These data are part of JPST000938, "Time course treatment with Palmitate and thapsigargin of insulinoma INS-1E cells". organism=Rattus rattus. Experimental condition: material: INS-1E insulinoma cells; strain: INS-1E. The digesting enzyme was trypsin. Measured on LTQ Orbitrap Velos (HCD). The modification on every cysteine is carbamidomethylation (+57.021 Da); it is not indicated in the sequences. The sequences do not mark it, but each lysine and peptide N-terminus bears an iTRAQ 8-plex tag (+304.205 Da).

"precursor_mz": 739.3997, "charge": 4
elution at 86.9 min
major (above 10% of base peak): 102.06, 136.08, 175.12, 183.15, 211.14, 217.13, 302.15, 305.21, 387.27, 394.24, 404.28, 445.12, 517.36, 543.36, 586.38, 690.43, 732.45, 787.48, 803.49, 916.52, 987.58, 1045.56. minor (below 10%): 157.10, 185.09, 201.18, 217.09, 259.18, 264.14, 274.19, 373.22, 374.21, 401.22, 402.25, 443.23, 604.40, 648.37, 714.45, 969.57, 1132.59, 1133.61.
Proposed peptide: VLSQAPSPLYSVEFSEEPFGVIVR
Chance of being right: 99%
Elemental formula: C130[13C]7H212N31[15N]O40; Theoretical neutral mass: 2953.5744 Da; Precursor error: -1.6 ppm; Bond coverage: 15 of 23; Observed mass: 2953.570 Da; Order not shown by the fragments: P6-S7, P8-F14, G20-V21
Assigned peaks: 102.06 is E immonium, 136.08 is Y immonium, 157.10 is int GV, 175.12 is y1, 183.15 is int PL-CO, 185.09 is int PS, 211.14 is int PL, 217.09 is int SE, 274.19 is y2, 302.15 is int PFG, 305.21 is whole tag, 374.21 is int PLY, 387.27 is y3, 394.24 is y7 2+, 401.22 is int PFGV, 404.28 is b1, 517.36 is b2, 543.36 is y5, 586.38 is b3-H2O, 604.40 is b3, 690.43 is y6, 714.45 is b4-H2O, 732.45 is b4, 787.48 is y7, 803.49 is b5, 916.52 is y8, 969.57 is b7-H2O, 987.58 is b7, 1045.56 is y9, 1132.59 is y10, 1133.61 is y10 isotope